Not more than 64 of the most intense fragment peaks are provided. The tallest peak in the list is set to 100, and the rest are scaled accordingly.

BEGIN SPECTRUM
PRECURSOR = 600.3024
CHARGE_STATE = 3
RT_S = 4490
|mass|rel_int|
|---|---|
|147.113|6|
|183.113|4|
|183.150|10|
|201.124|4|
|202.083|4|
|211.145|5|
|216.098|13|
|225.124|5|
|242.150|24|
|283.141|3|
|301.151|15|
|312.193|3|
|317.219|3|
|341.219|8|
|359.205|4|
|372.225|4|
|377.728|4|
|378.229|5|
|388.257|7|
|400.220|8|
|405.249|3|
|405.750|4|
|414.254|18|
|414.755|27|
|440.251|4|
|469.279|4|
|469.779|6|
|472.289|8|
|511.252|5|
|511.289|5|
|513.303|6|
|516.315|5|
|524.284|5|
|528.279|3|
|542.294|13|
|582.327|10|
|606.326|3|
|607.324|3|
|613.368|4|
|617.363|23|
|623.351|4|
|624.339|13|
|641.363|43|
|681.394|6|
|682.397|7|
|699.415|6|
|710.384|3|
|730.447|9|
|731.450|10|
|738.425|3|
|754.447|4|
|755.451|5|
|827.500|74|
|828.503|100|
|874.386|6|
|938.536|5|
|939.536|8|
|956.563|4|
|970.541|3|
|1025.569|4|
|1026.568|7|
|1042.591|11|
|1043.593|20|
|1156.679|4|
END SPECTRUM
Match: SPGPHWPDPENLLSPR
Probability: 90%
Runners-up: none in contention
PTMs: none
Theoretical neutral mass: 1797.8798 Da
Error: +3.1 ppm
Share of listed intensity explained: 6%
Stretches of unproven order: S1-D8, P9-E10, N11-L12, S14-R16
Explained peaks: {"y4+": 472.289, "y6-NH3+": 682.397, "y6+": 699.415, "y6-H2O+": 681.394, "b8+": 874.386, "y3+": 359.205}
Probable second peptide in the scan: LQVSNVLSQPLTQAAVK [z=3] - y1+ 147.113, b2+ 242.150, y3+ 317.219, b3+ 341.219, y4+ 388.257, y5+ 516.315, b5+ 542.294, y6+ 617.363, b6+ 641.363, y7+ 730.447, b7+ 754.447, y8+ 827.500, y10+ 1042.591

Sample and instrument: Sample species: Cricetulus griseus. Protease for the digest: trypsin. For these measurements the instrument was Orbitrap Eclipse and fragmentation was done by HCD.